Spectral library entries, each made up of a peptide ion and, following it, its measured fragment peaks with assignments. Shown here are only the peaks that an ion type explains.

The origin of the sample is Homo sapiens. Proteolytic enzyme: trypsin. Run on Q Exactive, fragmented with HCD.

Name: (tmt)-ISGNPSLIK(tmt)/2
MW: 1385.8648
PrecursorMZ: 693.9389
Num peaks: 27
212.1026 1 internal NP
230.1699 100 intact tag
315.2591 25 a1
343.2537 24 b1
359.2497 2 y1-NH3
376.2751 45 y1
430.2859 10 b2
487.3071 10 b3
489.3593 21 y2
573.3544 15 a4
601.3495 36 b4
602.4412 7 y3
684.9346 4 precursor-H2O++
685.4272 7 precursor-NH3++
689.4754 5 y4
698.3964 1 b5
757.4394 2 a6
767.4247 2 b6-H2O
785.4349 12 b6
786.5273 33 y5
870.5212 8 a7
880.5079 4 b7-H2O
898.5202 11 b7
900.5699 4 y6
957.5920 6 y7
1011.6070 9 b8
1044.6240 18 y8
Conf.: high, 99%

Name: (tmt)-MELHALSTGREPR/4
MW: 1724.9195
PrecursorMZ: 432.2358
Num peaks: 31
157.1336 16 internal AL-CO
158.0925 5 y1-NH3
175.1190 27 y1
181.1084 7 internal HA-CO
185.1285 7 internal AL
201.1235 3 internal LS
209.1033 11 internal HA
230.1702 43 intact tag
251.1504 3 internal LH
255.1452 8 y2-NH3
272.1716 70 y2
333.2158 11 a1
358.1953 3 y6++
361.2107 27 b1
370.7017 14 b4++
375.2035 8 y10+++
401.7118 4 y7++
402.2107 6 internal STGR
406.2209 8 b5++
458.2543 18 y8++
462.2586 25 a2
484.7668 3 y9-H2O++
490.2535 100 b2
493.7725 41 y9++
562.3033 5 y10++
575.3428 16 a3
597.3113 9 y5-NH3
603.3378 50 b3
698.3571 6 y6-NH3
785.3901 18 y7-NH3
898.4726 4 y8-NH3
Conf.: high, 99%